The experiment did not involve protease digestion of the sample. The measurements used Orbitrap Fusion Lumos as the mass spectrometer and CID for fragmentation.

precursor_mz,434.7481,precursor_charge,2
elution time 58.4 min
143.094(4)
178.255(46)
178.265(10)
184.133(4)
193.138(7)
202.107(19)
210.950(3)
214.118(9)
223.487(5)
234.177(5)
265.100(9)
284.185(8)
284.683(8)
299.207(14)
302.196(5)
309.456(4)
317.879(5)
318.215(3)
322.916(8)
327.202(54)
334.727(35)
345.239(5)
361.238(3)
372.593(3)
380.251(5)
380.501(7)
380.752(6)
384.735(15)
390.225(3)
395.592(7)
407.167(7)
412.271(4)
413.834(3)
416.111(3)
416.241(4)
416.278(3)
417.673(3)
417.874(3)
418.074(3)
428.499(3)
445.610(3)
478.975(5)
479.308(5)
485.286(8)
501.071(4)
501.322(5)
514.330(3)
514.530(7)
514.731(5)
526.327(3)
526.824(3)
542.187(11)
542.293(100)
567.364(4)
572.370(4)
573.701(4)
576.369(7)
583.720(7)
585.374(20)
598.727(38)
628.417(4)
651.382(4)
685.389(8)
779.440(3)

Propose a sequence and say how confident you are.
GGVLPNIQA (0.85)

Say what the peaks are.
- b3, 214.118
- a4, 299.207
- b4, 327.202
- y5, 542.293
- b7, 651.382
- b8, 779.440

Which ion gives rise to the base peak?
That's y5 at m/z 542.293, in other words the last 5 residues (PNIQA), charge 1+.

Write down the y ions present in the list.
y5.

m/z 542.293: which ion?
The ion y5 accounts for m/z 542.293: the last 5 residues (PNIQA), charge 1+.